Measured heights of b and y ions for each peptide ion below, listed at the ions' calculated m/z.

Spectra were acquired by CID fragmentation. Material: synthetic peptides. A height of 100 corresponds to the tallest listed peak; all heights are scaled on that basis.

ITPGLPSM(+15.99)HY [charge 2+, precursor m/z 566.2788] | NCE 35
	1018.466 <1%> "y9"
	950.476 <1%> "b9"
	917.419 <8%> "y8"
	820.366 <1%> "y7"
	813.417 <1%> "b8"
	763.344 <1%> "y6"
	666.382 <1%> "b7"
	650.260 <7%> "y5"
	579.350 <1%> "b6"
	553.208 <1%> "y4"
	509.737 <3%> "y9 2+"
	482.297 <3%> "b5"
	466.175 <1%> "y3"
	459.213 <100%> "y8 2+"
	410.687 <1%> "y7 2+"
	382.176 <1%> "y6 2+"
	369.213 <1%> "b4"
	325.634 <1%> "y5 2+"
	319.140 <1%> "y2"
	312.192 <1%> "b3"
	215.139 <2%> "b2"
	182.081 <1%> "y1"

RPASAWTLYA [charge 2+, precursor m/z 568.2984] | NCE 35
	1046.542 <1%> "b9"
	979.488 <1%> "y9"
	883.478 <44%> "b8"
	882.436 <1%> "y8"
	811.398 <1%> "y7"
	770.394 <6%> "b7"
	724.366 <1%> "y6"
	669.347 <4%> "b6"
	653.329 <1%> "y5"
	523.775 <100%> "b9 2+"
	483.267 <1%> "b5"
	467.250 <4%> "y4"
	442.243 <16%> "b8 2+"
	412.230 <1%> "b4"
	385.701 <1%> "b7 2+"
	366.202 <2%> "y3"
	335.177 <1%> "b6 2+"
	325.198 <1%> "b3"
	254.161 <2%> "b2"
	253.118 <18%> "y2"
	242.137 <1%> "b5 2+"

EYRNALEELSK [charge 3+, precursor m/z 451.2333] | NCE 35
	876.421 <1%> "b7"
	789.435 <1%> "y7"
	747.378 <1%> "b6"
	718.398 <11%> "y6"
	634.294 <2%> "b5"
	611.825 <1%> "y10 2+"
	605.314 <100%> "y5"
	603.293 <1%> "b10 2+"
	563.257 <1%> "b4"
	559.777 <1%> "b9 2+"
	530.293 <1%> "y9 2+"
	503.235 <1%> "b8 2+"
	476.271 <17%> "y4"
	438.714 <1%> "b7 2+"
	395.221 <4%> "y7 2+"
	374.193 <5%> "b6 2+"
	359.703 <15%> "y6 2+"
	347.229 <5%> "y3"
	317.651 <1%> "b5 2+"
	303.161 <7%> "y5 2+"
	293.113 <1%> "b2"
	282.132 <1%> "b4 2+"
	238.639 <1%> "y4 2+"
	234.145 <6%> "y2"
	225.111 <1%> "b3 2+"
	147.113 <1%> "y1"

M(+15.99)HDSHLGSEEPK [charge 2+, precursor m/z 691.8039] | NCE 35
	1236.495 <1%> "b11"
	1235.565 <7%> "y11"
	1139.442 <100%> "b10"
	1098.506 <66%> "y10"
	1010.400 <23%> "b9"
	983.479 <65%> "y9"
	896.447 <22%> "y8"
	881.357 <3%> "b8"
	794.325 <7%> "b7"
	759.388 <31%> "y7"
	737.304 <22%> "b6"
	646.304 <79%> "y6"
	624.219 <17%> "b5"
	618.751 <33%> "b11 2+"
	618.286 <33%> "y11 2+"
	589.283 <7%> "y5"
	570.225 <11%> "b10 2+"
	549.757 <5%> "y10 2+"
	505.703 <1%> "b9 2+"
	502.251 <1%> "y4"
	487.161 <15%> "b4"
	400.129 <24%> "b3"
	373.208 <7%> "y3"
	285.102 <25%> "b2"
	244.166 <31%> "y2"

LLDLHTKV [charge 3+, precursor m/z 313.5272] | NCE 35
	712.399 <1%> "y6"
	597.372 <1%> "y5"
	592.345 <1%> "b5"
	484.288 <3%> "y4"
	455.286 <1%> "b4"
	413.245 <100%> "y7 2+"
	411.248 <2%> "b7 2+"
	356.703 <97%> "y6 2+"
	347.229 <9%> "y3"
	347.200 <9%> "b6 2+"
	342.202 <11%> "b3"
	299.190 <40%> "y5 2+"
	296.676 <3%> "b5 2+"
	246.181 <1%> "y2"
	242.648 <3%> "y4 2+"
	227.175 <14%> "b2"
	174.118 <1%> "y3 2+"
	123.594 <1%> "y2 2+"
	118.086 <2%> "y1"

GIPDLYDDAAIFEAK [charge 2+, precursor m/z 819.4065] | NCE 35
	1491.700 <1%> "b14"
	1467.700 <2%> "y13"
	1420.663 <1%> "b13"
	1370.647 <1%> "y12"
	1291.620 <1%> "b12"
	1255.620 <1%> "y11"
	1144.552 <3%> "b11"
	1142.536 <7%> "y10"
	1031.468 <1%> "b10"
	979.473 <5%> "y9"
	960.431 <1%> "b9"
	889.394 <1%> "b8"
	864.446 <2%> "y8"
	790.896 <1%> "y14 2+"
	774.367 <1%> "b7"
	749.419 <1%> "y7"
	734.354 <100%> "y13 2+"
	678.382 <2%> "y6"
	659.340 <2%> "b6"
	628.314 <1%> "y11 2+"
	607.345 <2%> "y5"
	496.277 <2%> "b5"
	494.261 <4%> "y4"
	490.240 <1%> "y9 2+"
	383.193 <1%> "b4"
	375.213 <1%> "y7 2+"
	347.193 <1%> "y3"
	268.166 <1%> "b3"

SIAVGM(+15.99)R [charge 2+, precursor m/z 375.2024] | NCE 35
	662.365 <1%> "y6"
	575.286 <1%> "b6"
	549.281 <100%> "y5"
	478.244 <17%> "y4"
	428.250 <1%> "b5"
	379.176 <3%> "y3"
	331.686 <1%> "y6 2+"
	322.154 <1%> "y2"
	275.144 <6%> "y5 2+"
	272.160 <16%> "b3"
	239.626 <1%> "y4 2+"
	201.123 <34%> "b2"
	175.119 <2%> "y1"

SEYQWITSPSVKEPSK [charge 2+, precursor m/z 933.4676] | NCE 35
	1719.822 <2%> "b15"
	1649.853 <1%> "y14"
	1632.790 <1%> "b14"
	1535.738 <32%> "b13"
	1486.790 <2%> "y13"
	1406.695 <2%> "b12"
	1358.731 <35%> "y12"
	1278.600 <3%> "b11"
	1179.532 <1%> "b10"
	1172.652 <58%> "y11"
	1092.500 <1%> "b9"
	1059.568 <100%> "y10"
	995.447 <7%> "b8"
	958.520 <39%> "y9"
	908.415 <7%> "b7"
	889.952 <2%> "y15 2+"
	871.488 <60%> "y8"
	860.415 <1%> "b15 2+"
	825.430 <42%> "y14 2+"
	816.899 <2%> "b14 2+"
	807.367 <15%> "b6"
	774.436 <3%> "y7"
	768.372 <2%> "b13 2+"
	743.899 <11%> "y13 2+"
	694.283 <20%> "b5"
	687.404 <3%> "y6"
	679.869 <5%> "y12 2+"
	588.335 <11%> "y5"
	586.830 <1%> "y11 2+"
	530.288 <1%> "y10 2+"
	508.204 <5%> "b4"
	460.240 <5%> "y4"
	436.248 <1%> "y8 2+"
	380.145 <4%> "b3"
	331.198 <16%> "y3"